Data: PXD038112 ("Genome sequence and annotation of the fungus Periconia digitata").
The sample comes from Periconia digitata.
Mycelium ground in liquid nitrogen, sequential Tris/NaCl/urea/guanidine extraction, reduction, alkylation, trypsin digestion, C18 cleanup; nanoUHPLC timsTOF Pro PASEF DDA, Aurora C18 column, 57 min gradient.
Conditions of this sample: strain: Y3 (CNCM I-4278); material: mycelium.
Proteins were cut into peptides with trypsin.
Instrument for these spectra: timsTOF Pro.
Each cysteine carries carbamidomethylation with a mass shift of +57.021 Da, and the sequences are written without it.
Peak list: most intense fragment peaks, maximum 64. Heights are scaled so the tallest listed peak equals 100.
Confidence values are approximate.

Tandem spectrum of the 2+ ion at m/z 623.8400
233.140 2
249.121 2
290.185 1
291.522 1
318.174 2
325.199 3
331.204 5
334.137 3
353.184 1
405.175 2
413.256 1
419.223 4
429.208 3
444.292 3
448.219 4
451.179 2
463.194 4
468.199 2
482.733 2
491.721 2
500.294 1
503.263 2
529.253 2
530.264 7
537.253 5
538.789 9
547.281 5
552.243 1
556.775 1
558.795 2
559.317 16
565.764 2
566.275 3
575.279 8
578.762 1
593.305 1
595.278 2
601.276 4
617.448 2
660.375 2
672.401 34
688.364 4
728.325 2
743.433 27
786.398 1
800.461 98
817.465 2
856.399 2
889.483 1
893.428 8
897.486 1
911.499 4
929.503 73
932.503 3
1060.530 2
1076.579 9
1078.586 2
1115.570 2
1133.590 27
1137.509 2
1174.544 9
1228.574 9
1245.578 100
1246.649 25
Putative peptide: LGFEGALDLVGR [0.99]
Modified residues: none; Formula: C56H91N15O17; Theoretical neutral mass: 1245.6717 Da; Precursor mass error: -5.0 ppm; Matched intensity: 57%; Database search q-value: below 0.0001; Protein: Amidohydrolase 3 domain-containing protein (PDIGIT_LOCUS11048, A0A9W4ULK8); Location: 905-916; Taxon: Periconia digitata; Residues the ladder does not order: V10-R12
What each peak is:
a3	290.19
y3	331.20
int. GFE	334.14
int. FEGA	405.18
b4-H2O	429.21
y4	444.29
y10++	538.79
y5	559.32
b6	575.28
y6	672.40
b7	688.36
y7	743.43
y8	800.46
y9-H2O	911.50
y9	929.50
y10	1076.58
y11-H2O	1115.57
y11	1133.59